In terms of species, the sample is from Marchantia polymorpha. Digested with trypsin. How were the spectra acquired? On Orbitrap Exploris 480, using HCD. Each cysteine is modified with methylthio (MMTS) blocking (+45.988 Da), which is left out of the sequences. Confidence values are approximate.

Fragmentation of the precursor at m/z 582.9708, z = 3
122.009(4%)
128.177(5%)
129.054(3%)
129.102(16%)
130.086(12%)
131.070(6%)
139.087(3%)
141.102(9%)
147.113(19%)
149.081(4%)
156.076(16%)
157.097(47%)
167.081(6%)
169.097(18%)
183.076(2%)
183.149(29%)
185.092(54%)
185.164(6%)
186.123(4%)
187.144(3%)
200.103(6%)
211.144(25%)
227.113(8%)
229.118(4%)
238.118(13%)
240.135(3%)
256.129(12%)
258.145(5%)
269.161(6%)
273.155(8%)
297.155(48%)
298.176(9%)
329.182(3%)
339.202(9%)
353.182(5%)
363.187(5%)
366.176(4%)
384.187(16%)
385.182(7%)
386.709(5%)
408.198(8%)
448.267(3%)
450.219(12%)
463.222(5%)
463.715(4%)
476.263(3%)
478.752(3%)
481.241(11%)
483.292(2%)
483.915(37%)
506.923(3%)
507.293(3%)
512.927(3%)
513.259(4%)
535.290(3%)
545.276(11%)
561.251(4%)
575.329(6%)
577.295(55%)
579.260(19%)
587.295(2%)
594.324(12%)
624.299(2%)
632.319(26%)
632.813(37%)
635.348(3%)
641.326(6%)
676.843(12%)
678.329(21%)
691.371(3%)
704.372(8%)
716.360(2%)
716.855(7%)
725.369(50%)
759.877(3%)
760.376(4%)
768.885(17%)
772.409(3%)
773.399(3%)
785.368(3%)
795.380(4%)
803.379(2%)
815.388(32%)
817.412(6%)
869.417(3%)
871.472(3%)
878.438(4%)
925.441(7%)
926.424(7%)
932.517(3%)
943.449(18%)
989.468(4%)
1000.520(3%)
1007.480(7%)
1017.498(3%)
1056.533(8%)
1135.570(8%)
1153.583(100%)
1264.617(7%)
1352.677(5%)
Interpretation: LPSPAQPLQHVESSEK
Conf.: 0.99
Modifications: none; Chemical formula: C76H123N21O26; Calculated mass: 1745.8948 Da; Precursor mass error: -2.4 ppm; Matched intensity: 86%; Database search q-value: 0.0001; Neutral mass: 1745.891 Da
Matched peaks: y10 (1153.58); y10^2 (577.30); internal PS (185.09); y13^2 (725.37); internal PAQ (297.16); internal PS-CO (157.10); y13^3 (483.92); y11-NH3^2 (632.81); y7 (815.39); a2 (183.15); y11-H2O^2 (632.32); b2 (211.14); y6 (678.33); y5 (579.26); y1 (147.11); internal PA (169.10); y8 (943.45); y14^2 (768.89); y1-H2O (129.10); internal SPAQ (384.19); internal SPA-H2O (238.12); y4 (450.22); y12^2 (676.84); y1-NH3 (130.09); internal SPA (256.13); b6 (594.32); internal PSPAQ (481.24); y15^3 (545.28); b3 (298.18); internal PA-CO (141.10); internal QPL (339.20); y7^2 (408.20); internal PLQHVE (704.37); y10-H2O (1135.57); y9 (1056.53); y13-NH3^2 (716.86); y11-NH3 (1264.62); y8-NH3 (926.42); y8-H2O (925.44); y15^2 (817.41); internal AQ (200.10); internal PS-H2O (167.08); y11^2 (641.33); internal PLQHV (575.33); y2-H2O (258.15); y12 (1352.68); y3 (363.19); y8-H2O^2 (463.22); internal PSPA (353.18); internal HVE (366.18); y14^3 iso1 (513.26); internal VE (229.12); y8-NH3^2 (463.72); y5-H2O (561.25); y14-NH3^2 (760.38); y14^3 (512.93); internal PAQPLQ (635.35); internal PLQH (476.26); b7 (691.37); y14-H2O^2 (759.88); internal PAQPL (507.29); b9 (932.52); b10^2 (535.29); y13-H2O^2 (716.36)